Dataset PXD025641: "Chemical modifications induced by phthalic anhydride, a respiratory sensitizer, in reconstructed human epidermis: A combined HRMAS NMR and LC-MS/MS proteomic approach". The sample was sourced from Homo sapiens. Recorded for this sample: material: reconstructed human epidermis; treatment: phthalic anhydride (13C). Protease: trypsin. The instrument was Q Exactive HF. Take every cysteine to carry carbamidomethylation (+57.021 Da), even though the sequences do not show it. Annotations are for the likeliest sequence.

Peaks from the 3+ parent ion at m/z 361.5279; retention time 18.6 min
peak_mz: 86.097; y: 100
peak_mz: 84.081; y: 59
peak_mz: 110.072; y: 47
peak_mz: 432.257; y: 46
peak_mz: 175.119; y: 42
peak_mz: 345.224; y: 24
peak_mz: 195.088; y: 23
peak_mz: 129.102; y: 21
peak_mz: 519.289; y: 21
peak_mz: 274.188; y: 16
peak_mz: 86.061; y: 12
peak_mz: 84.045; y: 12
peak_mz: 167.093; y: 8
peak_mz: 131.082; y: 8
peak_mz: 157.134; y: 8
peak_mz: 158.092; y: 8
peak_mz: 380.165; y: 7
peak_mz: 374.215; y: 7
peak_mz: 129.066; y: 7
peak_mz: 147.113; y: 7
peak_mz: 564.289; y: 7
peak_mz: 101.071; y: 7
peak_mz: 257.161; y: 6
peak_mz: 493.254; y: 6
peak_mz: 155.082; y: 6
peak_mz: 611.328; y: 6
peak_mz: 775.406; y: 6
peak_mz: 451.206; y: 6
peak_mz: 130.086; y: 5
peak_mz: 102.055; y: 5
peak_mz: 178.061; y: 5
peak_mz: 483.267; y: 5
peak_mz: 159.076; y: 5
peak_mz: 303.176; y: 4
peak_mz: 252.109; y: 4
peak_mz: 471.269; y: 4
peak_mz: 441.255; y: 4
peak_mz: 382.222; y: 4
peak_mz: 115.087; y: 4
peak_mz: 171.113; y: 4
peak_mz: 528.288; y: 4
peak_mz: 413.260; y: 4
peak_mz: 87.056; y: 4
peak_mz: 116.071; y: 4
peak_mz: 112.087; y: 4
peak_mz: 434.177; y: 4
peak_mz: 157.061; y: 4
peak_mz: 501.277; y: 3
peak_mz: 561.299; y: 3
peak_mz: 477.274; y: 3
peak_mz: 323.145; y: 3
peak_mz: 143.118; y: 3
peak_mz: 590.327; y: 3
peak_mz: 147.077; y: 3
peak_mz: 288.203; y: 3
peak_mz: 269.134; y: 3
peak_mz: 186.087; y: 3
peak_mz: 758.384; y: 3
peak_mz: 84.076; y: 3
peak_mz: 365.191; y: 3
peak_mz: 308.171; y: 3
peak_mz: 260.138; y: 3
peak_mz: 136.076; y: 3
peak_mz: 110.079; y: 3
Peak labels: 84.045 is imm(Q-NH3); 86.097 is imm(L/I); 101.071 is imm(Q); 110.072 is imm(H); 112.087 is imm(R-NH3); 131.082 is internal AS-CO; 143.118 is a2; 158.092 is y1-NH3; 159.076 is internal AS; 167.093 is internal GH-CO; 171.113 is b2; 175.119 is y1; 186.087 is internal GQ; 195.088 is internal GH; 252.109 is internal GHG; 257.161 is y2-NH3; 274.188 is y2; 308.171 is b3; 323.145 is internal HGQ; 345.224 is y3; 365.191 is b4; 380.165 is internal GHGQ; 432.257 is y4; 493.254 is b5; 501.277 is y5-H2O; 519.289 is y5; 564.289 is b6; 590.327 is y6; 758.384 is y8-NH3; 775.406 is y8
Possible sequences:
* IGHGQASSAVR (0.99)
Monoisotopic mass: 1081.5629 Da; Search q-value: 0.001; Taxon: Homo sapiens; Specificity: one end was not made by the enzyme